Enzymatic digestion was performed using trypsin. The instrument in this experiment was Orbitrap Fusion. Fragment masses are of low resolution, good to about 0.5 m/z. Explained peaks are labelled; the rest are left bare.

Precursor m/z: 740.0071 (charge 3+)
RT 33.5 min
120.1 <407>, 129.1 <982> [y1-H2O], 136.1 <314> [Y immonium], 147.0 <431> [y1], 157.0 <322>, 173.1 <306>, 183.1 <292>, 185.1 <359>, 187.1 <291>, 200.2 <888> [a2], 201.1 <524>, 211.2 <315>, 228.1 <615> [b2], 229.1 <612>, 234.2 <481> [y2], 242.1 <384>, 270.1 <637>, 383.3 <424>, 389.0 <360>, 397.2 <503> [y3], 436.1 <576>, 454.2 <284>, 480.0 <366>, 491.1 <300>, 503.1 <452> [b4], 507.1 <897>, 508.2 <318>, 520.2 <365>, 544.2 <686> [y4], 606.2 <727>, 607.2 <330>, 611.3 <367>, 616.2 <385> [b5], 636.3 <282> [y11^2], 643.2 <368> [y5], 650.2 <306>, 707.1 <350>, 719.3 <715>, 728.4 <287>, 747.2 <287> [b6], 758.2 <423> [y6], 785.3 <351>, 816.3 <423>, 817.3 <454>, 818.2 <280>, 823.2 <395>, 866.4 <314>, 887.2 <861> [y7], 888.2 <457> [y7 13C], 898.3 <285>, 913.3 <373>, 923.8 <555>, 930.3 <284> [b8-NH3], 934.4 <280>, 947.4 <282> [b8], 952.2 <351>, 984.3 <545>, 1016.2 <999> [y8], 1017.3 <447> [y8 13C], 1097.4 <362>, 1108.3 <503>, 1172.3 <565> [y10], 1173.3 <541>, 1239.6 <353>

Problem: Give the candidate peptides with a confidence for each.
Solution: NLDC[+57.0215]IMSIVGVEEDVM[+15.9949]YSK
Estimated probability: 99%

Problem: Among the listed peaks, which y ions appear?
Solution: y1, y2, y3, y4, y5, y6, y7, y8, y10 and y11.